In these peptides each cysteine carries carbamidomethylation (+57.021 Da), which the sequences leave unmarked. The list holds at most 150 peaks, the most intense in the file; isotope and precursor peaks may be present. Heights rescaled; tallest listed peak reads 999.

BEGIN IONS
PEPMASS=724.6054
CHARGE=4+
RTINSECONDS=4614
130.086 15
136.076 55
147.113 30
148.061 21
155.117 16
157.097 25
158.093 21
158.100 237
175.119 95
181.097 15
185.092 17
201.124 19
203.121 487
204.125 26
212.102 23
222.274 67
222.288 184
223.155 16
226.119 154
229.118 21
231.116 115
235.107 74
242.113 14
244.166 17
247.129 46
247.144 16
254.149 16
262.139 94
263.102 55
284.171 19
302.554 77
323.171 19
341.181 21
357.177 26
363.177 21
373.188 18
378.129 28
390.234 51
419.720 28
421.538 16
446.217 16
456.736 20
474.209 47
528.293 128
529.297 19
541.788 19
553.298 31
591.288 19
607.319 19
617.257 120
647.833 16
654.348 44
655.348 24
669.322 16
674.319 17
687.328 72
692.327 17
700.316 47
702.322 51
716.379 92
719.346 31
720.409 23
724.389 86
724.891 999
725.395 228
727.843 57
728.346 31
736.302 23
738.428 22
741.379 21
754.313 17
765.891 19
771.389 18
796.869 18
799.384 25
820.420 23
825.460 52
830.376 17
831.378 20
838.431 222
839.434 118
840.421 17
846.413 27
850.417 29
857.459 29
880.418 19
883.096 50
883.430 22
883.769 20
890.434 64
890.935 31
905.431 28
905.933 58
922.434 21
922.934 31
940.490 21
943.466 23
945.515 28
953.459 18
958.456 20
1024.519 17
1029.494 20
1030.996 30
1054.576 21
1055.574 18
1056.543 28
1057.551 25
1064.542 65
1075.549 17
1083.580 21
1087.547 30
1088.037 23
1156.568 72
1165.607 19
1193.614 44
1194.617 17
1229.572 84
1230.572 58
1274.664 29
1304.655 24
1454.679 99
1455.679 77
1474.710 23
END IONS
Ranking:
  MVEPQHLDQLLHPQFEDPSTYKDK - 99%
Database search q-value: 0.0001
Species: Cajanus cajan
Peak labels: 203.121 a2; 838.431 y7; 617.257 internal PQFED; 839.434 y7 iso1; 231.116 b2; 1454.679 y12; 262.139 y2; 1229.572 y10; 1455.679 y12 iso1; 1230.572 y10 iso1; 727.843 y12²⁺; 136.076 Imm-Y; 390.234 y3; 654.348 y5; 728.346 y12²⁺ iso1; 719.346 internal PQHLDQ; 553.298 y4; 1030.996 y17²⁺; 147.113 y1; 1087.547 y18²⁺; 419.720 y7²⁺; 357.177 internal LDQ; 204.125 a2 iso1; 1304.655 b11; 655.348 y5 iso1; 820.420 y7-H2O; 363.177 internal PQH; 741.379 y6; 1029.494 b17²⁺; 591.288 internal PQHLD; 953.459 y8; 373.188 internal PQF; 692.327 internal PSTYKD; 130.086 y1-NH3

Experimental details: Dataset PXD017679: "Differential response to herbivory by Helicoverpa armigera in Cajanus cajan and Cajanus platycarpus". Sample from Cajanus cajan. Experimental condition: material: leaf. Peptides were produced with trypsin as the protease. Acquired on Q Exactive HF.